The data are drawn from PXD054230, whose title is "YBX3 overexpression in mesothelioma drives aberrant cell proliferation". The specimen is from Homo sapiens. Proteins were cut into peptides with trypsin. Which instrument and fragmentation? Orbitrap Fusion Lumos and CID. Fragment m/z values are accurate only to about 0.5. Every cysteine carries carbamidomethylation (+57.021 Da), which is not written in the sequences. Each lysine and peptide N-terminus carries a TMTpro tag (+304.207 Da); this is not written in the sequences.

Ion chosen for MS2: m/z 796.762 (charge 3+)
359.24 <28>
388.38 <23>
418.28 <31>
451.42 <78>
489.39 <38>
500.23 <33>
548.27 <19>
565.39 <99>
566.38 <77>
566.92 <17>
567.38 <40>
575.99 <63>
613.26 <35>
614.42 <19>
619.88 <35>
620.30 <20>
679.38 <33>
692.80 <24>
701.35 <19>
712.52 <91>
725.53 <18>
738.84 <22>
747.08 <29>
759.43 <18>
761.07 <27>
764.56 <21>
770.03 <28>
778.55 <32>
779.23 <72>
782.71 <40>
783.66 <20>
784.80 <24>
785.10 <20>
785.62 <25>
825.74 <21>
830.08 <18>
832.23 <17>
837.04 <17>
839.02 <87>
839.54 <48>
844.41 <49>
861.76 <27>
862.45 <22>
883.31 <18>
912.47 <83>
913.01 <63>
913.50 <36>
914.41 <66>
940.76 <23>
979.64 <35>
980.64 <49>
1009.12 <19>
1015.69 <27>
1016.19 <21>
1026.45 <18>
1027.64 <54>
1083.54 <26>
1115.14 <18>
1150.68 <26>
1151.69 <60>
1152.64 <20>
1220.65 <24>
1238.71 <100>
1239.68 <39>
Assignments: {"y1": 451.42, "y2": 565.39, "y3": 712.52, "y5": 940.76, "y7": 1150.68, "y7^2": 575.99, "b1": 418.28, "b2": 489.39, "b5": 844.41, "b7": 1151.69, "b8": 1238.71, "b11^2": 782.71, "b12^2": 839.02, "b13^2": 912.47, "y7-H2O^2": 566.92, "b8-H2O": 1220.65, "b12-H2O^2": 830.08, "b7 isotope": 1152.64, "b8 isotope": 1239.68}
Interpretation: LAPEECFSPLDLFNK
Estimated confidence: 99%
Mods: only the fixed ones
Molecular formula: C97[13C]14H172N20[15N]4O31S
Monoisotopic mass: 2387.2692 Da
Intensity explained: 42%
Bond coverage: 10 of 14
Neutral mass: 2387.264 Da